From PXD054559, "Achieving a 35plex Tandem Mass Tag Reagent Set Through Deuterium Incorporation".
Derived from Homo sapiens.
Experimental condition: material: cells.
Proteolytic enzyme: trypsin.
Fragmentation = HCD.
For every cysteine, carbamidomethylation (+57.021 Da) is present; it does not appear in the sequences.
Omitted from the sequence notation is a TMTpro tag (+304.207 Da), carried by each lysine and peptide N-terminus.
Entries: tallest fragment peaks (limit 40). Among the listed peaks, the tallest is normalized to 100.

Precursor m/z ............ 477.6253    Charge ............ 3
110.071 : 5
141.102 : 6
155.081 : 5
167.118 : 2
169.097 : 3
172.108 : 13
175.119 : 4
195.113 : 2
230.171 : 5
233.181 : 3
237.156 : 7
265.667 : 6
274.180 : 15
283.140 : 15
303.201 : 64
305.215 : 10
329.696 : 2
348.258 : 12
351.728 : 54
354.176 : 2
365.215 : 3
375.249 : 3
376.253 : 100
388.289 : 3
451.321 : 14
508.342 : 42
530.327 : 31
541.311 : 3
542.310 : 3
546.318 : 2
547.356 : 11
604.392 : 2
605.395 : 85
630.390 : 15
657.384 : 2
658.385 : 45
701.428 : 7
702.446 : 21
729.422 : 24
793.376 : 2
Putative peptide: APGQAPPGK
Probability: 99%
PTMs: only the fixed ones; Calculated monoisotopic mass: 1429.8538 Da; Precursor error: +0.2 ppm; Matched intensity: 86%; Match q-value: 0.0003; Neutral mass: 1429.854 Da
Matched peaks: 451.321 (y1); 508.342 (y2); 605.395 (y3); 303.201 (y3 2+); 702.446 (y4); 351.728 (y4 2+); 376.253 (b1); 530.327 (b3); 658.385 (b4); 729.422 (b5); 348.258 (a1); 630.390 (a4); 701.428 (a5); 141.102 (int. AP-CO); 155.081 (int. PG); 167.118 (int. PP-CO); 169.097 (int. AP); 195.113 (int. PP); 283.140 (int. PGQ); 354.176 (int. PGQA); 305.215 (tag ion)